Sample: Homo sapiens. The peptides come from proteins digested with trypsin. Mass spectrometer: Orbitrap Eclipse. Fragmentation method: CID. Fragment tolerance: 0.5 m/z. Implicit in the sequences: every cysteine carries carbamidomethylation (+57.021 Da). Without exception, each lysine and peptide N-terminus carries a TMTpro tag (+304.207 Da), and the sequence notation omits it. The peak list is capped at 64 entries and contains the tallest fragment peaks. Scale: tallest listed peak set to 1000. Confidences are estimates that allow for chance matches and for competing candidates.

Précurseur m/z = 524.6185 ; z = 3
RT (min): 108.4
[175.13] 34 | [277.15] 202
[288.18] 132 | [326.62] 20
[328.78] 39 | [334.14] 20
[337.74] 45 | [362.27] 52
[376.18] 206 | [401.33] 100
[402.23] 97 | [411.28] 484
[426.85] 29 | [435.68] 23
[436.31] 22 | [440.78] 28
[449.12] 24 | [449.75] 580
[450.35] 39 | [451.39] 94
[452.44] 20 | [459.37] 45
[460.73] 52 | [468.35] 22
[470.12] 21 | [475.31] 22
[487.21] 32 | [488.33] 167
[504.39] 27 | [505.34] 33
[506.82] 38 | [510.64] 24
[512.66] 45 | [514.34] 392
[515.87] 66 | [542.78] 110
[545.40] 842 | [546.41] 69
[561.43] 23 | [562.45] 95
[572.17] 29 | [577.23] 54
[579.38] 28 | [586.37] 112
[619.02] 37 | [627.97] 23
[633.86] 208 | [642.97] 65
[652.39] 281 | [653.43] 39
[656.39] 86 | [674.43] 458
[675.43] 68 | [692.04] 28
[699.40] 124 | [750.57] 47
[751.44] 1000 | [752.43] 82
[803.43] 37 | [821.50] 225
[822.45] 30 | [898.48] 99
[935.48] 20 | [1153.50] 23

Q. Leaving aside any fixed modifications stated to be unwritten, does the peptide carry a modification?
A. Negative.

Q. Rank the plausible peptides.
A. MTDVFEGSIIR
Conf.: almost certain

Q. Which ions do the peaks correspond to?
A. y1 at 175.13, y2 at 288.18, y6-H2O^2 at 328.78, y6^2 at 337.74, b4^2 at 376.18, y3 at 401.33, y7^2 at 411.28, b1 at 436.31, b5-H2O^2 at 440.78, b5^2 at 449.75, y8^2 at 460.73, y4 at 488.33, b6-H2O^2 at 505.34, b6^2 at 514.34, b7^2 at 542.78, y5 at 545.40, y5+i at 546.41, b8^2 at 586.37, b9-H2O^2 at 633.86, b9^2 at 642.97, b3 at 652.39, b3+i at 653.43, y6-H2O at 656.39, y6 at 674.43, y6+i at 675.43, b10^2 at 699.40, b4 at 751.44, b4+i at 752.43, y7-H2O at 803.43, y7 at 821.50, y7+i at 822.45, b5 at 898.48